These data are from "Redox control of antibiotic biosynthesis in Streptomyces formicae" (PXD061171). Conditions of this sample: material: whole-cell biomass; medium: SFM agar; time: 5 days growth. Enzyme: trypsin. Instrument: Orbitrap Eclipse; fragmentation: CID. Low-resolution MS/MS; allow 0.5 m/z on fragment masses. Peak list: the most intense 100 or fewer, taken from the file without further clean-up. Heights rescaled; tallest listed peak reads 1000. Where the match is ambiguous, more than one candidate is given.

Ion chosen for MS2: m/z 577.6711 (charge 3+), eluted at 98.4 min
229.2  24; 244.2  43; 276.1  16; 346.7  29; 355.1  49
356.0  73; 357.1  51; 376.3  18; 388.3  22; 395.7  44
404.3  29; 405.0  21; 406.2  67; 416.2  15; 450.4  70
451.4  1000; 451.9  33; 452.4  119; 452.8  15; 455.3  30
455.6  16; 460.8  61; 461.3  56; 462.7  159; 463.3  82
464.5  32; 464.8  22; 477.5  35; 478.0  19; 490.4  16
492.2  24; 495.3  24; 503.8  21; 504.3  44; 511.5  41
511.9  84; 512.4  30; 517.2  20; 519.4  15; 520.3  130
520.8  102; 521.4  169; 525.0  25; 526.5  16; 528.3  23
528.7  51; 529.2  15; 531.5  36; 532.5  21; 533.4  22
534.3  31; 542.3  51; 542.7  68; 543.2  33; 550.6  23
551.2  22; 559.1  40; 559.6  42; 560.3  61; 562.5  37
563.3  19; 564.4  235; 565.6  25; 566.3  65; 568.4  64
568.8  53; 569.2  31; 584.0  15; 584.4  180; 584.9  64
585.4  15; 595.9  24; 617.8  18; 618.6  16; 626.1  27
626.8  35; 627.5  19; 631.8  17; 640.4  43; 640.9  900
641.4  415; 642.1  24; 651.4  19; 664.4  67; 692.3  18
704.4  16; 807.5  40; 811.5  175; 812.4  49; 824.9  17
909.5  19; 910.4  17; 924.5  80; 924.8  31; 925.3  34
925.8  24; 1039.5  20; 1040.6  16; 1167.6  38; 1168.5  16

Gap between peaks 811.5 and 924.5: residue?
A residue mass of 113.1, that of leucine or isoleucine (L/I), matches the observed gap of 113.0.

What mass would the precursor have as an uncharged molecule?
The m/z less the proton mass (1.00728), all multiplied by 3, is 1729.991 Da.

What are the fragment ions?
451.4 = y1 +K[TMTpro] | 564.4 = y2 +L | 807.5 = y4 +DQ | 404.3 = y4^2+ | 664.4 = b3 +[TMTpro]-MDL | 811.5 = b4 +F | 924.5 = b5 +L | 462.7 = b5^2+ | 520.3 = b6^2+ +D | 1167.6 = b7 +Q | 584.4 = b7^2+ | 640.9 = b8^2+ +L | 565.6 = y2 M+1 | 812.4 = b4 M+1 | 1168.5 = b7 M+1

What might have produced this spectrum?
- [TMTpro]-MDLFLDQLK[TMTpro]	near certain

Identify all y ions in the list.
y1, y2 and y4.

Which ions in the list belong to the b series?
b3, b4, b5, b6, b7 and b8.

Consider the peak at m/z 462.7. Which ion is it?
The peak at m/z 462.7 is the ion b5^2+, which here means the first 5 residues (MDLFL), charge 2+.